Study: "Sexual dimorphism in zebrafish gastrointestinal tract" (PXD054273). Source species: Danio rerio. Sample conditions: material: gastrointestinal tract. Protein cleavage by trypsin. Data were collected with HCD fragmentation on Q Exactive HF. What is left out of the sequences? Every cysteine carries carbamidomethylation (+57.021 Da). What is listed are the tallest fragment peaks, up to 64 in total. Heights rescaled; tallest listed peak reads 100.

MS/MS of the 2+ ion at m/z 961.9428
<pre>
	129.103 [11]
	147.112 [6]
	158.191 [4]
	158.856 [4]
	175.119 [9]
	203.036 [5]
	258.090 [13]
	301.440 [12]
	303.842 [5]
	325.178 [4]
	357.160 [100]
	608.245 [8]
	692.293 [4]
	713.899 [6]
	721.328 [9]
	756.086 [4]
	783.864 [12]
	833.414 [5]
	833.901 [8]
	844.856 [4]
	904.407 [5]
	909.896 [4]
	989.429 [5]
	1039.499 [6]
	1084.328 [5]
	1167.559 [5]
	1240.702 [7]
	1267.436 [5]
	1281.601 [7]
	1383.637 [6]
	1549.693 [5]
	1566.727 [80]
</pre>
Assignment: CPVPSTNEFAVLCGSER (prob. 0.90)
Modifications: only the fixed ones; Theoretical neutral mass: 1921.8662 Da; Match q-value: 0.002; Protein's organism: Danio rerio; Measured neutral mass: 1921.871 Da
Peaks accounted for: 175.119 y1; 258.090 b2; 357.160 b3; 608.245 y5; 721.328 y6; 783.864 y14^2; 833.414 y15^2; 1167.559 y10; 1281.601 y11; 1549.693 y14-NH3; 1566.727 y14